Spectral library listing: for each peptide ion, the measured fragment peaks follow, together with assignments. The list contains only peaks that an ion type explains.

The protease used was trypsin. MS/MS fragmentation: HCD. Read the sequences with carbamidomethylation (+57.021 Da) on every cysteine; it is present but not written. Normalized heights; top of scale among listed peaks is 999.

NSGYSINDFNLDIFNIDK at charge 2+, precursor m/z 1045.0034
184.072	114	b2-H2O
185.056	124	b2-NH3
201.124	149	internal-SI
202.083	999	b2
241.094	130	b3-H2O
259.105	619	b3
290.114	118	internal-SGY-H2O
308.126	157	internal-SGY
375.223	155	y3
377.146	333	internal-NDF
394.173	189	a4
422.166	170	b4
489.267	421	y4
490.231	273	internal-INDF
491.192	201	b5-H2O
509.199	142	b5
604.276	147	b6-H2O
636.336	631	y5
719.304	171	b7-NH3
749.421	396	y6
864.452	374	y7
977.526	315	y8
1091.571	342	y9
1238.649	357	y10
1353.665	373	y11
1450.709	182	y12-NH3
1467.714	972	y12
1580.781	205	y13
1650.770	116	y14-NH3
1667.842	468	y14
Probability: 0.99

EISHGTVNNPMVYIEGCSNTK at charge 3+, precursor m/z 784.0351
215.139	133	a2
312.156	634	b3-H2O
449.234	125	y4
467.727	148	b9-H2O^2
468.217	132	b9-NH3^2
476.729	591	b9^2
516.743	158	b10-NH3^2
525.256	537	b10^2
609.269	110	y5
666.290	679	y6
706.352	113	b7-H2O
777.317	144	y7-H2O
795.332	797	y7
838.411	212	b8
908.419	498	y8
934.437	125	b9-H2O
935.431	155	b9-NH3
952.451	999	b9
1071.478	898	y9
1170.546	484	y10
1180.546	224	b11
1279.608	210	b12
Probability: 0.99